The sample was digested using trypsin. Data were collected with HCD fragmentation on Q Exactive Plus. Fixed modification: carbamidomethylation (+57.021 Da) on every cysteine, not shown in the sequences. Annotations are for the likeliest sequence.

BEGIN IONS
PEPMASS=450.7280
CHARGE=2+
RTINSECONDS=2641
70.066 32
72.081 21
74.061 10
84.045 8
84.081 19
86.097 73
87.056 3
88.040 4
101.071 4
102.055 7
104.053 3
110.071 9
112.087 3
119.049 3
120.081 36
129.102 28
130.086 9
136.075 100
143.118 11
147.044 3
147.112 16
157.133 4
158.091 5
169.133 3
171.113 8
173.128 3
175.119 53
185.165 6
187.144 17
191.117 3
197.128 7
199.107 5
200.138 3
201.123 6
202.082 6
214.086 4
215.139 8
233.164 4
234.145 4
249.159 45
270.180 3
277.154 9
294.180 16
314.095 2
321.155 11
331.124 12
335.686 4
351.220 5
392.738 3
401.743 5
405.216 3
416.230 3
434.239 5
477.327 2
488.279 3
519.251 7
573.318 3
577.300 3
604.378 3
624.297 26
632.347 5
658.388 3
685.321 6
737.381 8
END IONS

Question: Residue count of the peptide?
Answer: Its length is 7 residues.

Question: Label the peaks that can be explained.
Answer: 136.075 = imm. Y; 86.097 = imm. L/I; 249.159 = a2; 120.081 = imm. F; 129.102 = y1-H2O; 624.297 = y5; 84.081 = imm. K-NH3; 147.112 = y1; 294.180 = y2; 331.124 = SNE internal; 277.154 = b2; 130.086 = y1-NH3; 84.045 = imm. E-H2O; 737.381 = y6; 102.055 = imm. E; 519.251 = y4-H2O; 202.082 = SN internal; 201.123 = LS internal; 405.216 = y3-H2O; 173.128 = LS-CO internal; 87.056 = imm. N

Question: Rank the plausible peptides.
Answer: YLSNEFK
Confidence: probable